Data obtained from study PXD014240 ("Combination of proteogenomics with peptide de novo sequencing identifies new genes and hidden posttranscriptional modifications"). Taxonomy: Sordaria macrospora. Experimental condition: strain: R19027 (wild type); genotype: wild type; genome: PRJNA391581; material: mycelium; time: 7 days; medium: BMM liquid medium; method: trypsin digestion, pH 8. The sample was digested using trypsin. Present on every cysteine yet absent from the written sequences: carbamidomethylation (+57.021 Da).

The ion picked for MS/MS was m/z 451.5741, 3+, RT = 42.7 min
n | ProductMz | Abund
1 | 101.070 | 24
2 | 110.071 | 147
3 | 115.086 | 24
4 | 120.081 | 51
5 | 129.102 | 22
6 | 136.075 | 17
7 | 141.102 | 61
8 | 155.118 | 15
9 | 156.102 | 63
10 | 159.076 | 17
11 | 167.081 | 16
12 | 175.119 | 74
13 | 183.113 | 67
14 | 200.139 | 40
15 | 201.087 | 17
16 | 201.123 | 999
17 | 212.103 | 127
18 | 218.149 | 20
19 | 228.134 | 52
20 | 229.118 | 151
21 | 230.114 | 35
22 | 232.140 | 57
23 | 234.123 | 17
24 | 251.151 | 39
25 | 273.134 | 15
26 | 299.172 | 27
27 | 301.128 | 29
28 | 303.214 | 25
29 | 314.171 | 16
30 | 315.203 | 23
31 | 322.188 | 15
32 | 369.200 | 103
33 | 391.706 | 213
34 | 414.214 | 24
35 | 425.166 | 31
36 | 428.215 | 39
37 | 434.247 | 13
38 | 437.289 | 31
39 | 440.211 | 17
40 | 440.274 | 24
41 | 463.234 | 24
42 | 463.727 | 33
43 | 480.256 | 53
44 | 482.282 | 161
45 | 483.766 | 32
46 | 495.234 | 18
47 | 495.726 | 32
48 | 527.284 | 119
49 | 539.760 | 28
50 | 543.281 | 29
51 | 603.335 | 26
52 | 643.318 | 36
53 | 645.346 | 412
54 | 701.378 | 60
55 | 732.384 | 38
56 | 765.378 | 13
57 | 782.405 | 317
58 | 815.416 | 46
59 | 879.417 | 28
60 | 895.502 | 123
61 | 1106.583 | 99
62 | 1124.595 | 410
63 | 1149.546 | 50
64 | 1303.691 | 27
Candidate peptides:
  DIASALHYIHGR [very high, 99%]
PTMs: none | Molecular formula: C60H93N19O17 | Mass error: +0.6 ppm | Explained intensity: 73% | Bond coverage: 9 of 11 | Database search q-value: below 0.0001 | Observed mass: 1351.700 Da | Residues whose order the peaks leave open: D1-I2, A5-L6
Interpreted peaks:
m/z 110.071: immonium H
m/z 136.075: immonium Y
m/z 159.076: int AS
m/z 175.119: y1
m/z 201.123: a2
m/z 212.103: int ASA-H2O
m/z 229.118: b2
m/z 230.114: int ASA
m/z 232.140: y2
m/z 251.151: int LH
m/z 273.134: int HY-CO
m/z 301.128: int HY
m/z 322.188: int ALH
m/z 369.200: y3
m/z 391.706: y6^2
m/z 414.214: int LHY
m/z 440.211: b5-H2O
m/z 482.282: y4
m/z 483.766: y8^2
m/z 527.284: y9^2
m/z 645.346: y5
m/z 765.378: y6-NH3
m/z 782.405: y6
m/z 1106.583: y10-H2O
m/z 1124.595: y10
Further peaks fit a co-eluting peptide: NLAELIAAQM[Oxidation]EYHKR, 4+, precursor 451.49. Ions: b2 228.134, b3 299.172, y2 303.214, b4 428.215, y3 440.274, y4 603.335, y6 879.417, y9 1149.546